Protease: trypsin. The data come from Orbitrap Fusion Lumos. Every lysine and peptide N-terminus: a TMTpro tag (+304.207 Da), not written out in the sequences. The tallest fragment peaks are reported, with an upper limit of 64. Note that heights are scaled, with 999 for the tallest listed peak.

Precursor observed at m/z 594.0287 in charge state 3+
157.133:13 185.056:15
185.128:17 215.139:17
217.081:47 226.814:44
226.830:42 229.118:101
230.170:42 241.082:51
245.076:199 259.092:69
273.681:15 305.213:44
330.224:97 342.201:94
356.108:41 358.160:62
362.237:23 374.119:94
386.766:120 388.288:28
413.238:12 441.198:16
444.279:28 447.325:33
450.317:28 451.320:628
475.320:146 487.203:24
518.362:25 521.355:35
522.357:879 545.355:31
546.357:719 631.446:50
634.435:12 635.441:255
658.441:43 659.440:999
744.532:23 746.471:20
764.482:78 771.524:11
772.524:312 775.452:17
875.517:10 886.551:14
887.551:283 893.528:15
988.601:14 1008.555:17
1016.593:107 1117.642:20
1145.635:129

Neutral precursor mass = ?
It is 1779.064 Da, since (m/z − 1.00728) × 3 gives that value.

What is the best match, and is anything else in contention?
1. GLALLDEELAK: confident, 99%

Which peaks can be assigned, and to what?
int. LA-CO at 157.133, int. LA at 185.128, int. DE-CO at 217.081, int. LD at 229.118, int. EE-H2O at 241.082, int. DE at 245.076, int. EE at 259.092, cleaved tag at 305.213, int. LLD at 342.201, int. DEE-H2O at 356.108, int. LDE at 358.160, b1 at 362.237, int. DEE at 374.119, int. ALLD at 413.238, a2 at 447.325, y1 at 451.320, b2 at 475.320, int. LDEE at 487.203, a3 at 518.362, y2 at 522.357, b3 at 546.357, a4 at 631.446, y3 at 635.441, b4 at 659.440, a5 at 744.532, y4-H2O at 746.471, y4 at 764.482, b5 at 772.524, y5-H2O at 875.517, b6 at 887.551, y5 at 893.528, a7 at 988.601, y6 at 1008.555, b7 at 1016.593, a8 at 1117.642, b8 at 1145.635

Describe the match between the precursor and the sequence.
Error in ppm: +0.2 (calculated m/z 594.0286).